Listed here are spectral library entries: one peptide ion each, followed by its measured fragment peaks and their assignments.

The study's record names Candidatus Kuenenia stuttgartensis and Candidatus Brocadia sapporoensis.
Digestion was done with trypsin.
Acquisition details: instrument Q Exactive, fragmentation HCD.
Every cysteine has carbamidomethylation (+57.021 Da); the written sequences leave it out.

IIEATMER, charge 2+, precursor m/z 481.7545
69.071:3%|70.066:13%
72.082:7%|72.193:1%
74.061:4% [Imm-T]|84.045:3% [Imm-E-H2O]
84.082:14%|85.012:2%
86.097:100% [Imm-L/I]|87.056:1%
88.040:1%|101.072:2%
102.056:2% [Imm-E]|104.054:2% [Imm-M]
110.072:16%|111.045:2%
112.088:2% [Imm-R-NH3]|120.082:3%
129.103:21%|130.087:4%
136.076:5%|141.103:1%
143.119:2%|147.113:4%
158.093:2% [y1-NH3]|159.093:2%
169.134:2%|171.113:2%
173.093:1% [AT internal]|173.129:2%
175.088:1%|175.120:14% [y1]
186.124:2%|197.129:2%
199.109:1%|199.181:41% [a2]
201.124:1%|215.140:3% [IE-CO internal]
225.098:2%|226.120:1%
227.176:8% [b2]|232.142:2%
233.097:1% [TM internal]|240.135:1%
243.134:3% [IE internal]|253.094:2%
269.125:1%|276.168:3%
284.125:2% [EAT-H2O internal]|287.136:2% [y2-NH3]
302.135:2% [EAT internal]|304.163:2% [y2]
339.168:1%|367.136:1%
418.178:2% [y3-NH3]|435.203:2% [y3]
517.350:1%|536.251:4% [y4]
607.289:10% [y5]|667.306:2%
718.321:3% [y6-H2O]|719.310:1% [y6-NH3]
736.332:25% [y6]|849.417:4% [y7]
How sure: very high